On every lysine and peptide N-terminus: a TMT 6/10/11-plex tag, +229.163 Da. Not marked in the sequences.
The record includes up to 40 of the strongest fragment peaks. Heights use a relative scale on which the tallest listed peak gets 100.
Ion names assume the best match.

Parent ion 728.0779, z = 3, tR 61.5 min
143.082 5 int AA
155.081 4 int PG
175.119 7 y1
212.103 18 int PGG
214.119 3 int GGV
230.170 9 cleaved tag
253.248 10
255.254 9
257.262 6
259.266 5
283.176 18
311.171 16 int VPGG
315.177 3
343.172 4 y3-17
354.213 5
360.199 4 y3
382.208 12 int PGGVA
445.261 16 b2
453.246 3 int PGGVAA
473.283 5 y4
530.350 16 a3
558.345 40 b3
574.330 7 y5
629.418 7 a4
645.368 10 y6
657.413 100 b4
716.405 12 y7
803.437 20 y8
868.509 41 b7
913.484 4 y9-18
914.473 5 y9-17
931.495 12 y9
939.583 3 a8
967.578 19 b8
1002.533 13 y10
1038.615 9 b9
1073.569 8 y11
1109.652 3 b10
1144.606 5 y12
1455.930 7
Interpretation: TNIVPGGVAAAAQSAATLNAR [very high, 99%]
Modified residues: only the fixed ones
Elemental formula: C90[13C]4H161N28[15N]O30
Theoretical neutral mass: 2181.2069 Da
Error: +2.3 ppm
Share of listed intensity explained: 88%
Bonds covered: 16 of 20
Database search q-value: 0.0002
From protein: SMP domain-containing protein (KIW84_063984, A0A9D5A5J4)
Species: Pisum sativum
Measured neutral mass: 2181.212 Da
Residues whose order the peaks leave open: T1-N2, P5-G7, N19-A20

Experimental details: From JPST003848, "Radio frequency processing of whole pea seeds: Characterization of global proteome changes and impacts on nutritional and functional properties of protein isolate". The specimen is from Lathyrus oleraceus subsp. oleraceus. Yellow pea seeds were treated with radio frequency processing and the protein isolate was analysed by TMT-labelled global proteomics. Runs are fractions of two TMT plexes; the mixed conditions are labelled within each run. Conditions of this sample: material: seed protein isolate. The peptides result from digestion with trypsin. Instrument = Q Exactive.